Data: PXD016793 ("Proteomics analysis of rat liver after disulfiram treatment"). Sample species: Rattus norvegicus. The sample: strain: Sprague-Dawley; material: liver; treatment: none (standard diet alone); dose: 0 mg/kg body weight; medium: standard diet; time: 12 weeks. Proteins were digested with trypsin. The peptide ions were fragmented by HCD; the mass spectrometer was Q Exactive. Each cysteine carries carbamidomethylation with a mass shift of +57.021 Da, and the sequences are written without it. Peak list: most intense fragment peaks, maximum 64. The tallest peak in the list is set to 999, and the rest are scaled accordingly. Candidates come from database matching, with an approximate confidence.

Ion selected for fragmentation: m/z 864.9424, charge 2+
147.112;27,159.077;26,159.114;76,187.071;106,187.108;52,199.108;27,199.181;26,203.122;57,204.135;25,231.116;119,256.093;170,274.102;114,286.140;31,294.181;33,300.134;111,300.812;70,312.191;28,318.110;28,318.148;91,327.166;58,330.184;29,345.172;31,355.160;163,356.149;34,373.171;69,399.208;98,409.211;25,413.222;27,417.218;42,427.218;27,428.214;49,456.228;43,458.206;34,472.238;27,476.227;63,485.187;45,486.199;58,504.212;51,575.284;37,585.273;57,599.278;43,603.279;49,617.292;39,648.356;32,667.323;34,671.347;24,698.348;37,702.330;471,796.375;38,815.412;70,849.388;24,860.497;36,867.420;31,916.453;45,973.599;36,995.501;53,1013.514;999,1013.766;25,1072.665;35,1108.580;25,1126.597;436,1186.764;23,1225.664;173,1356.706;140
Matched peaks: 147.112: y1 | 159.077: a2 | 159.114: int SV-CO | 187.071: b2 | 187.108: int SV | 199.108: int PT | 203.122: int VM-CO | 231.116: int VM | 256.093: b3-H2O | 274.102: b3 | 294.181: int LPT-H2O | 312.191: int LPT | 318.148: int SVM | 330.184: int VMV | 355.160: b4-H2O | 373.171: b4 | 417.218: int SVMV | 485.187: int PEEE | 486.199: b5-H2O | 504.212: b5 | 575.284: a6 | 585.273: b6-H2O | 603.279: b6 | 698.348: b7-H2O | 702.330: y6 | 815.412: y7 | 916.453: y8 | 995.501: y9-H2O | 1013.514: y9 | 1108.580: y10-H2O | 1126.597: y10 | 1225.664: y11 | 1356.706: y12
Match: GESVMVLPTLPEEEAK
Confidence: 99%
Modified residues: none
Formula: C75H125N17O27S
Calculated mass: 1727.8652 Da
Precursor mass error: +2.9 ppm
Matched intensity: 76%
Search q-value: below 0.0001
Source protein: Peroxiredoxin-6 (Prdx6, O35244)
Organism: Rattus norvegicus
Precursor neutral mass: 1727.870 Da
Order not shown by the fragments: G1-E2, P11-A15